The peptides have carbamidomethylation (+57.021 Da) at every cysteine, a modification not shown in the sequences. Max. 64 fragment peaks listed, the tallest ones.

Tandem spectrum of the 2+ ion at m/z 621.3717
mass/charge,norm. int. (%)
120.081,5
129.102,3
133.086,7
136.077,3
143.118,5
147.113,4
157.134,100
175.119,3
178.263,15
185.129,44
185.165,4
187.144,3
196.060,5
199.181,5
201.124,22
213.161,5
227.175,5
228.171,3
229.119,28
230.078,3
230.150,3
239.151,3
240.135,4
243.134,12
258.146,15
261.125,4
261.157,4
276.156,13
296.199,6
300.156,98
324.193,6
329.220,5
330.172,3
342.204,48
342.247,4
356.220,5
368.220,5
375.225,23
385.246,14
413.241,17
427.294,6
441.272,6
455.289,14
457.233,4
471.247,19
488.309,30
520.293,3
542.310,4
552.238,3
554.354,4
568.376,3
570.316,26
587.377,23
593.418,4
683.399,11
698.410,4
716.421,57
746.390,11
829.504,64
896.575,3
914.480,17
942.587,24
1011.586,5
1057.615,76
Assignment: ALDLIEVLVT[Formyl]K
Confidence in the match: very likely
Next best: none
Mods: formylation on T10 | Chemical formula: C57H100N12O18 | Matched intensity: 79% | Bonds covered: 9 of 10 | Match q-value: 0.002 | Protein: Myb-binding protein 1A (Mybbp1a, Q7TPV4) | Residues: 827-837 | Protein's organism: Mus musculus | Measured neutral mass: 1240.729 Da | Order not fixed by the main ion series: A1-L2
Identified fragments: 129.102 -> y1-H2O; 147.113 -> y1; 157.134 -> a2; 185.129 -> b2; 185.165 -> internal VL-CO; 199.181 -> internal LI-CO; 201.124 -> internal LD-CO; 213.161 -> internal VL; 227.175 -> internal LI; 229.119 -> internal LD; 243.134 -> internal IE; 258.146 -> y2-H2O; 276.156 -> y2; 300.156 -> b3; 342.204 -> internal LDL; 356.220 -> internal LIE; 375.225 -> y3; 385.246 -> a4; 413.241 -> b4; 441.272 -> internal EVLV; 455.289 -> internal LDLI; 471.247 -> internal DLIE; 488.309 -> y4; 587.377 -> y5; 698.410 -> y6-H2O; 716.421 -> y6; 829.504 -> y7; 942.587 -> y8; 1057.615 -> y9

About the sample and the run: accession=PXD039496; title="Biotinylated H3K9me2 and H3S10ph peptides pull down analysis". The specimen is from Mus musculus. Sample conditions: strain: EGFP-SSC cell line; material: spermatogonial stem cell lysate; treatment: H3K9me2 peptide bait; time: 48 h differentiation co-culture; extract: biotin-streptavidin peptide pull-down, on-bead digest. The protease here was trypsin. Recorded on Orbitrap Fusion Lumos. Fragments with a clear isotope pattern were recalculated as singly charged ions.